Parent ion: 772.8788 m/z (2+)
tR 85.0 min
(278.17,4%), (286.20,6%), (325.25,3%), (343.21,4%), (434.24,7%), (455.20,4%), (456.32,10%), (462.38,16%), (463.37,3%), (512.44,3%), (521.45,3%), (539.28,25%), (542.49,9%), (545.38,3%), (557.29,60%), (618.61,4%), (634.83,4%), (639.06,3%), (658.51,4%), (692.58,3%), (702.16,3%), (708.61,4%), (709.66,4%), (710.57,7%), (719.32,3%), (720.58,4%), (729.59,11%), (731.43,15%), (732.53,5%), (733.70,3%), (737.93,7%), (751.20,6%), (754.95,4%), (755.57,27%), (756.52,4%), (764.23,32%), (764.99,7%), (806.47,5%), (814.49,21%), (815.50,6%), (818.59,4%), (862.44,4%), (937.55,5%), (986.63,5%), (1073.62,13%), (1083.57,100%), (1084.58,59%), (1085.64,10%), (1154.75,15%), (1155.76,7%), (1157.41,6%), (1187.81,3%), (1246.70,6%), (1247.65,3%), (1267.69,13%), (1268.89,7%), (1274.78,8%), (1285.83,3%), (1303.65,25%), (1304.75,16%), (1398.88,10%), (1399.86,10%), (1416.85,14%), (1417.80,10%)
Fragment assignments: 278.17 y2 +MK, 814.49 y6, 986.63 y8 +GD, 1083.57 y9 +P, 1246.70 y10 +Y, 1303.65 y11 +G, 1416.85 y12 +L, 462.38 b4, 731.43 b7 +PGD, 862.44 b8 +M, 1154.75 b10 +YE, 1267.69 b11 +L, 1398.88 b12 +M, 456.32 y7-H2O(2+), 542.49 y9(2+) or b5-NH3, 764.23 prec-H2O(2+), 463.37 b4 iso1, 732.53 b7 iso1, 815.50 y6 iso1, 1084.58 y9 iso1, 1155.76 b10 iso1, 1247.65 y10 iso1, 1304.75 y11 iso1, 1399.86 b12 iso1, 1417.80 y12 iso1
Peptide matches: {"KLGYPGDMYELMK": "very strong"}
Formula: C70H109N15O20S2 | Calculated monoisotopic mass: 1543.7415 Da | Error: +1.0 ppm | Source protein: Catabolic NAD-specific glutamate dehydrogenase RocG (rocG, P39633) | Residues: 31-43 | Protein's organism: Bacillus subtilis | Measured neutral mass: 1543.743 Da

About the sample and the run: The sample derives from Bacillus subtilis subsp. subtilis str. 168. The sample: strain: 168 trp+; material: cells; extract: trypsin digest; method: LTQ Orbitrap Elite, CID. Proteins were proteolysed with trypsin. Precursors were fragmented using CID. Expect fragment mass errors of up to 0.5 m/z.